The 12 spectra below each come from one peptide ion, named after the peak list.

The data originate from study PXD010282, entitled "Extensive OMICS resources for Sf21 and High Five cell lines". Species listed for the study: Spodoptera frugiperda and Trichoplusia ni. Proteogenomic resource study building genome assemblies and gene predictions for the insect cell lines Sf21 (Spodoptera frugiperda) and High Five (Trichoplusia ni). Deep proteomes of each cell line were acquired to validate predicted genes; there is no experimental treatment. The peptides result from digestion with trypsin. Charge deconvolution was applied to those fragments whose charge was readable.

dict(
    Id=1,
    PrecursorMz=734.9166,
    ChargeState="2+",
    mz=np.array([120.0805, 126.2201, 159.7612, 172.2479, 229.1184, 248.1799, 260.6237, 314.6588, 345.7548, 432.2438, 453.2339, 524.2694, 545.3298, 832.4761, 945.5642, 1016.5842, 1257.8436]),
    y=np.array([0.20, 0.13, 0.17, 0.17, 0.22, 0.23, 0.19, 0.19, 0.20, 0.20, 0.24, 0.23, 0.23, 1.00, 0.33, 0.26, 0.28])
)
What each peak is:
832.4761	y8
945.5642	y9
1016.5842	y10
453.2339	b4
545.3298	y5
524.2694	b5
229.1184	internal-VE
432.2438	y4
Shortlist:
  (pyro)-QLVEAIVSTIGLDK 90%
Backbone bonds with an ion: 5 of 13
Protein's organism: Trichoplusia ni
Neutral mass: 1467.819 Da
Residues whose order the peaks leave open: Q1-E4, V7-T9, G11-K14

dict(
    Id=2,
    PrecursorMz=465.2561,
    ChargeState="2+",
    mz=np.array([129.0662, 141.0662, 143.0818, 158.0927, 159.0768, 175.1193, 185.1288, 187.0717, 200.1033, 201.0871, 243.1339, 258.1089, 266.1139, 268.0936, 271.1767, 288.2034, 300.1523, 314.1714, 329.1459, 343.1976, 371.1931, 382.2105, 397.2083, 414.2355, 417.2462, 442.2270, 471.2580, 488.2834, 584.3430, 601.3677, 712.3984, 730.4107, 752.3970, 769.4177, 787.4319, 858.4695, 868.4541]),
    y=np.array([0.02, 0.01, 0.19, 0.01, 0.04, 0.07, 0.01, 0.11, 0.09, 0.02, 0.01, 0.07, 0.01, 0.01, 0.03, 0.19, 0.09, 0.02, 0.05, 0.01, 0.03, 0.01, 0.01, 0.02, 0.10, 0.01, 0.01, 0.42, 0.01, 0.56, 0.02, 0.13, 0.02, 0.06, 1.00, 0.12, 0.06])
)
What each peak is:
787.4319	y7
601.3677	y5
488.2834	y4
288.2034	y2
143.0818	b2
730.4107	y6
858.4695	y8
187.0717	internal-GE
417.2462	y3
200.1033	b3
175.1193	y1
258.1089	internal-AGE
769.4177	y7-H2O
329.1459	b4
159.0768	internal-GE-CO
371.1931	internal-AGEL
271.1767	y2-NH3
712.3984	y6-H2O
129.0662	internal-AG
314.1714	internal-ELA
201.0871	internal-AE
414.2355	a5
243.1339	internal-EL
584.3430	y5-NH3
158.0927	y1-NH3
185.1288	internal-LA
442.2270	b5
471.2580	y4-NH3
Shortlist:
  AAGELAELR 99%
Backbone bonds with an ion: 8 of 8
Protein's organism: Trichoplusia ni
Neutral mass: 928.498 Da
Residues whose order the peaks leave open: none

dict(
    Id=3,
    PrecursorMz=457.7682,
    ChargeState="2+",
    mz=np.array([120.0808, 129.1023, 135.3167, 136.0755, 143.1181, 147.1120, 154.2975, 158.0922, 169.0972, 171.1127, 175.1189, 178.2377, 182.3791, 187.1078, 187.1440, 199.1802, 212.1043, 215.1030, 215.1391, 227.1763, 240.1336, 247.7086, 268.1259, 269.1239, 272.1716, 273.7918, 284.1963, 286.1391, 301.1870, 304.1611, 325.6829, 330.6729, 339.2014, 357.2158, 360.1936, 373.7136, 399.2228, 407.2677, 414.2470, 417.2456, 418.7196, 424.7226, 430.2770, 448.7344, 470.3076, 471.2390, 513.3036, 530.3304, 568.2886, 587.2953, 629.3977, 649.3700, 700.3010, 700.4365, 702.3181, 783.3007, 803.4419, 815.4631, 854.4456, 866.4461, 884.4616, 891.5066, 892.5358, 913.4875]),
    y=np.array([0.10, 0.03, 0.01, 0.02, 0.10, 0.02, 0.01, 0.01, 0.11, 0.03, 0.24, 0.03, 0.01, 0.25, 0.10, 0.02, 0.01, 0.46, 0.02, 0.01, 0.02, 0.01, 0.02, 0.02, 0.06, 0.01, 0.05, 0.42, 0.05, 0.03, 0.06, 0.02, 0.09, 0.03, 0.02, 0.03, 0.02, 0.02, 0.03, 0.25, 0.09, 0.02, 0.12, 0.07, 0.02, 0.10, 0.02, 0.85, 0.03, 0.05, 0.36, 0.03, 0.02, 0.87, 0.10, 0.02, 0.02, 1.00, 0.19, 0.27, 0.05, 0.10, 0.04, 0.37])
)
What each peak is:
815.4631	y7
700.4365	y6
530.3304	y4
215.1030	b2
286.1391	b3
629.3977	y5
417.2456	y3
187.1078	a2
175.1189	y1
143.1181	internal-AV-CO
284.1963	internal-AVL
171.1127	internal-AV
304.1611	y2
513.3036	y4-NH3
399.2228	internal-DAVL
199.1802	internal-LL-CO
268.1259	b3-H2O
158.0922	y1-NH3
227.1763	internal-LL
Shortlist:
  VDAVLLER 99%
Backbone bonds with an ion: 7 of 7
Protein's organism: Trichoplusia ni
Neutral mass: 913.522 Da
Residues whose order the peaks leave open: none

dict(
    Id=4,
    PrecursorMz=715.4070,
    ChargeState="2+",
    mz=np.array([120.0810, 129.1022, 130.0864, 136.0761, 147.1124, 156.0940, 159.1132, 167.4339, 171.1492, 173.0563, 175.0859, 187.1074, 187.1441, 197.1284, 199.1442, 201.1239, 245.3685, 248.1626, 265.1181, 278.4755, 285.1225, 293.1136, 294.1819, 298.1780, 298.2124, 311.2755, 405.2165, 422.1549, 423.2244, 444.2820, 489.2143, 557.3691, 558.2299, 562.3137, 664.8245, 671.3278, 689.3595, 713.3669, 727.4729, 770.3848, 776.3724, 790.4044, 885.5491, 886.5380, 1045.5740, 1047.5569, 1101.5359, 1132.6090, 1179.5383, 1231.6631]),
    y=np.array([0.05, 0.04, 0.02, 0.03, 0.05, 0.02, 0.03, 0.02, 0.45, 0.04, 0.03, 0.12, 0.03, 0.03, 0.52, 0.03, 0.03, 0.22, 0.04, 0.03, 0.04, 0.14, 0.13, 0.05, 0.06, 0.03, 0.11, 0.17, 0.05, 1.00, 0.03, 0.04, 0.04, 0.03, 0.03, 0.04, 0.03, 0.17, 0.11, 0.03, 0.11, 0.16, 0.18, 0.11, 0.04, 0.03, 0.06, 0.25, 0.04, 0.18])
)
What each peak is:
444.2820	y4
199.1442	b2
171.1492	a2
1132.6090	y11
248.1626	y2
885.5491	y9
1231.6631	y12
187.1074	internal-VS
727.4729	y7
298.2124	b3
298.1780	internal-PVT
147.1124	y1
557.3691	y5
129.1022	y1-H2O
1045.5740	y10
201.1239	internal-VT
159.1132	internal-VS-CO
197.1284	internal-PV
130.0864	y1-NH3
Shortlist:
  VVVSC(cam)GTGLIPVTK 99%
Backbone bonds with an ion: 9 of 13
Protein's organism: Trichoplusia ni
Neutral mass: 1428.799 Da
Residues whose order the peaks leave open: G6-T7, G8-L9, P11-V12

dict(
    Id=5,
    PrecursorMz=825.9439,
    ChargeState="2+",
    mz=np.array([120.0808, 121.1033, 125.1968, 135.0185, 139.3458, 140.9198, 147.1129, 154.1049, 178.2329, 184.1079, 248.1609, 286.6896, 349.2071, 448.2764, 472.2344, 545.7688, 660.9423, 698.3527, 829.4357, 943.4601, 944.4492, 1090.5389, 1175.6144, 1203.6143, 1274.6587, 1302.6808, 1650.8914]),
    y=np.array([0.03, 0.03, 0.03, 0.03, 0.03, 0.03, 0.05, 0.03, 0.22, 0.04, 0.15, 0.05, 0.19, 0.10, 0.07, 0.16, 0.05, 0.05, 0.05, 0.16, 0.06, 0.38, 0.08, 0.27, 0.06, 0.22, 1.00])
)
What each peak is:
1650.8914	parent
1090.5389	b9
1203.6143	b10
1302.6808	b11
349.2071	y3
943.4601	b8
545.7688	b9++
248.1609	y2
448.2764	y4
1175.6144	a10
472.2344	b8++
698.3527	b6-NH3
147.1129	y1
120.0808	F immonium
Shortlist:
  IRSEQTNNFIVTTK 90%
Backbone bonds with an ion: 6 of 13
Protein's organism: Trichoplusia ni
Neutral mass: 1649.873 Da
Residues whose order the peaks leave open: I1-N8

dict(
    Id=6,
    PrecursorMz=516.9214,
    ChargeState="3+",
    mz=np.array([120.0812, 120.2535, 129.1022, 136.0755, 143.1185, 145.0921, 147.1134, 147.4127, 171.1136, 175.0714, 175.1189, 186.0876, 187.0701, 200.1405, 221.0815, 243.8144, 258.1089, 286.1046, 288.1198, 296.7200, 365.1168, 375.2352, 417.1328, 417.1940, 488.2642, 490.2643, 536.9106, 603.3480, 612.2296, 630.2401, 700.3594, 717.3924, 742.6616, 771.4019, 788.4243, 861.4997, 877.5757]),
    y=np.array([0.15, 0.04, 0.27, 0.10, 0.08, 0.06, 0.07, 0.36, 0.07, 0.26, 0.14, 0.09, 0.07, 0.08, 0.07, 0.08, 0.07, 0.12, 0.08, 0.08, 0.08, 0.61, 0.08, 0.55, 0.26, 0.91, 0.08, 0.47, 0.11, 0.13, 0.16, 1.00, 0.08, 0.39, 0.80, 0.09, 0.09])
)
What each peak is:
717.3924	y6
490.2643	y4
788.4243	y7
375.2352	y3
603.3480	y5
771.4019	y7-NH3
175.0714	a2
700.3594	y6-NH3
175.1189	y1
630.2401	b7-H2O
286.1046	b3-H2O
186.0876	internal-AN
288.1198	internal-TGE
187.0701	internal-GE
258.1089	internal-GEA
Shortlist:
  DSTGEASIANLDSLR 90%
Backbone bonds with an ion: 6 of 14
Protein's organism: Trichoplusia ni
Neutral mass: 1547.742 Da
Residues whose order the peaks leave open: D1-I8, S13-L14

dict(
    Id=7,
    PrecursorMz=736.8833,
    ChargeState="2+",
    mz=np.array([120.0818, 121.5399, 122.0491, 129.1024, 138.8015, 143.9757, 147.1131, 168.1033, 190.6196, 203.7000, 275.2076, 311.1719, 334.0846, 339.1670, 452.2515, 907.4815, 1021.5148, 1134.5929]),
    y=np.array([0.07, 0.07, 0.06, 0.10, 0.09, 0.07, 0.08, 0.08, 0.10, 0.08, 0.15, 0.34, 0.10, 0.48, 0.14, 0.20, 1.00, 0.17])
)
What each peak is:
1021.5148	y9
339.1670	b3
311.1719	a3
907.4815	y8
1134.5929	y10
275.2076	y2
452.2515	b4
129.1024	y1-H2O
147.1131	y1
Shortlist:
  (pyro)-QNIINSTDETVKK 90%
Backbone bonds with an ion: 5 of 12
Protein's organism: Trichoplusia ni
Neutral mass: 1471.752 Da
Residues whose order the peaks leave open: Q1-I3, S6-V11

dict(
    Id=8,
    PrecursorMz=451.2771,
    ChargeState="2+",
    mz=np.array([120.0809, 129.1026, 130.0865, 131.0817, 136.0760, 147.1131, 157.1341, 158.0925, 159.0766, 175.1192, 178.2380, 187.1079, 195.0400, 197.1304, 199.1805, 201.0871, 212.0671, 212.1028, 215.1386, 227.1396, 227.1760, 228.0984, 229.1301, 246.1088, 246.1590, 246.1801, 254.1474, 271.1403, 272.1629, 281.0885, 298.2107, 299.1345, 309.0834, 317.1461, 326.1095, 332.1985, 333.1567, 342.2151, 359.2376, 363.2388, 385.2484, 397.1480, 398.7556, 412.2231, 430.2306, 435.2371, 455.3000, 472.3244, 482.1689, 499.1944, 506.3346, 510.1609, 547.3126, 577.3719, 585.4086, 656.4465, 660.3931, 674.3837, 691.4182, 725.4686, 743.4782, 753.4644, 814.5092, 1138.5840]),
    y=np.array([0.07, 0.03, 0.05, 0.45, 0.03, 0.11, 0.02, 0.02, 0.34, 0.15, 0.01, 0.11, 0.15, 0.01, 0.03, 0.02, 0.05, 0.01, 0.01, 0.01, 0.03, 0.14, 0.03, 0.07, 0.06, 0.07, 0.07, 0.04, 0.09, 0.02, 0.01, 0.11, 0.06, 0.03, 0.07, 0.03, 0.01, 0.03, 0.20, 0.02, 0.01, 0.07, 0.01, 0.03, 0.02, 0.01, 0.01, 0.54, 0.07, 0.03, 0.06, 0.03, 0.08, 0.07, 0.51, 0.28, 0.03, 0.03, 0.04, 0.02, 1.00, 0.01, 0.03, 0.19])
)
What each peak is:
743.4782	y7
472.3244	y4
585.4086	y5
131.0817	a2
159.0766	b2
656.4465	y6
359.2376	y3
175.1192	y1
228.0984	b3-H2O
299.1345	b4-H2O
272.1629	internal-SAL
246.1088	b3
246.1590	y2
342.2151	y3-NH3
317.1461	b4
229.1301	y2-NH3
227.1760	internal-LL
412.2231	b5-H2O
814.5092	y8
199.1805	internal-LL-CO
430.2306	b5
363.2388	y7-H2O++
725.4686	y7-H2O
158.0925	y1-NH3
455.3000	y4-NH3
298.2107	internal-ALL
398.7556	y8-H2O++
Shortlist:
  SASALLLAR 99%
Backbone bonds with an ion: 8 of 8
Protein's organism: Trichoplusia ni
Neutral mass: 900.540 Da
Residues whose order the peaks leave open: none

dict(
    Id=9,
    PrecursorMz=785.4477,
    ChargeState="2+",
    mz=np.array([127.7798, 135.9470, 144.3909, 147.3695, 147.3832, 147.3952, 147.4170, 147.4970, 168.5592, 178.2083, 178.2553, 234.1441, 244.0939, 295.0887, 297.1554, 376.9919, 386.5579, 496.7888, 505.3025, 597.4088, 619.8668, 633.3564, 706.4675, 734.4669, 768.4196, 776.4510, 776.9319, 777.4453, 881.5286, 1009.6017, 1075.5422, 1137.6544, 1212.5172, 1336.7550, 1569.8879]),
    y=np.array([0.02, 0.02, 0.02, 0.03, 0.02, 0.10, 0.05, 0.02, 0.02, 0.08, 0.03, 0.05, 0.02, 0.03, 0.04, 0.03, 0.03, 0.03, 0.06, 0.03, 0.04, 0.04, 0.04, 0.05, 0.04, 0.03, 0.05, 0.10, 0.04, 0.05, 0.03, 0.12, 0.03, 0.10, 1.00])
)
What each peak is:
1569.8879	parent
1137.6544	b9
1336.7550	b11
505.3025	b8++
234.1441	y2
776.9319	parent-NH3++
1009.6017	b8
734.4669	b6
881.5286	b7
633.3564	b10++
776.4510	parent-H2O++
597.4088	b5
496.7888	b8-NH3++
Shortlist:
  RLILTHFQQQASK 99%
Backbone bonds with an ion: 7 of 12
Neutral mass: 1568.881 Da
Residues whose order the peaks leave open: R1-T5, S12-K13

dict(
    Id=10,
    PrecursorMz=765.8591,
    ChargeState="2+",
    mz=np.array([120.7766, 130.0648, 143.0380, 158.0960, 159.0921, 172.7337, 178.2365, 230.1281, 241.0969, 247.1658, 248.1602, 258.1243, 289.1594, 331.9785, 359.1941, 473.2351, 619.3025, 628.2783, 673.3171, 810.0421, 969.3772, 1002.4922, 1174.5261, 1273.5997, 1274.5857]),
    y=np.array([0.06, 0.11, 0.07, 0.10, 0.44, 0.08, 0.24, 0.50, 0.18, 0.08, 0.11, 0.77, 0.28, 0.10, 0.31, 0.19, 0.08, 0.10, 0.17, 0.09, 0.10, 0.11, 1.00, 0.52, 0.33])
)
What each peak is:
1174.5261	y11
258.1243	b2
1273.5997	y12
230.1281	a2
159.0921	W immonium
359.1941	y3
473.2351	y4
673.3171	y6
Shortlist:
  WAVGDDTIAENPDK 90%
Backbone bonds with an ion: 5 of 13
Protein's organism: Trichoplusia ni
Neutral mass: 1529.704 Da
Residues whose order the peaks leave open: W1-A2, G4-I8, A9-E10, P12-K14

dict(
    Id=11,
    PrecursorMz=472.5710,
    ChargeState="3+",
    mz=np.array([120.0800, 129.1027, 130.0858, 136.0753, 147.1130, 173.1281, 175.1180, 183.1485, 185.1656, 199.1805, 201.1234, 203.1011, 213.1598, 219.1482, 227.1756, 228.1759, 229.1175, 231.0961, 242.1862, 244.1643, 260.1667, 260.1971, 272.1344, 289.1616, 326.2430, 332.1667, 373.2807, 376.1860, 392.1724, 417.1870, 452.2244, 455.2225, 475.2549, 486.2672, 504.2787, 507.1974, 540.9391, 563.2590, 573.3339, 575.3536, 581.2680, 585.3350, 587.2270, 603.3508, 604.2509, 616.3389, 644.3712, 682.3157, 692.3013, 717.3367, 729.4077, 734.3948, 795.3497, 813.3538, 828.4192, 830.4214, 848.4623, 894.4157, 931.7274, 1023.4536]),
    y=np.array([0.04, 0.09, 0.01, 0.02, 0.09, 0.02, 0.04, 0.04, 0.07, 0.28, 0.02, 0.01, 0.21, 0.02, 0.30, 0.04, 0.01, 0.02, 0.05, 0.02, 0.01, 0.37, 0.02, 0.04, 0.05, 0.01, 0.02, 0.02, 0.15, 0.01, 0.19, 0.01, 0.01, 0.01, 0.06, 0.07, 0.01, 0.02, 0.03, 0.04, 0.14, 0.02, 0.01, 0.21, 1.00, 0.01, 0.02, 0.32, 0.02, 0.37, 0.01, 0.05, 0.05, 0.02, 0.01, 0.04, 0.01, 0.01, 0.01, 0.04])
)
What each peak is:
682.3157	y5
603.3508	b5
452.2244	y3
581.2680	y4
504.2787	b4
734.3948	b6
795.3497	y6-H2O
289.1616	y2
175.1180	y1
575.3536	a5
1023.4536	y8-H2O
120.0800	F immonium
272.1344	y2-NH3
585.3350	b5-H2O
136.0753	Y immonium
813.3538	y6
563.2590	y4-H2O
376.1860	internal-FVE
894.4157	y7-H2O
475.2549	internal-FVEV
486.2672	b4-H2O
Shortlist:
  KFVEVMTEYNR 99%
Backbone bonds with an ion: 7 of 10
Neutral mass: 1414.691 Da
Residues whose order the peaks leave open: K1-E4

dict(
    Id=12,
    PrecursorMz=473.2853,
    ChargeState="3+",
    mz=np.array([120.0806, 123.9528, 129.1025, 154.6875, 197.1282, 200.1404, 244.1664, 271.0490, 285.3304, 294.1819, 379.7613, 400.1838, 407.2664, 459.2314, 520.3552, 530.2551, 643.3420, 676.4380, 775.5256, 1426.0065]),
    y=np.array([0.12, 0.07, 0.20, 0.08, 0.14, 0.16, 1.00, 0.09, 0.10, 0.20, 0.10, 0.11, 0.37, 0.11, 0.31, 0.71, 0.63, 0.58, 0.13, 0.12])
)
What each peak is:
244.1664	y2
530.2551	y5
643.3420	y6
676.4380	b7
407.2664	b4
520.3552	b5
129.1025	y1-H2O
294.1819	internal-PPV
197.1282	internal-PV
400.1838	internal-LGND
Shortlist:
  LPPVLVGVLGNDPK 90%
Backbone bonds with an ion: 6 of 13
Protein's organism: Trichoplusia ni
Neutral mass: 1416.834 Da
Residues whose order the peaks leave open: L1-V4, V6-G7, G10-D12, P13-K14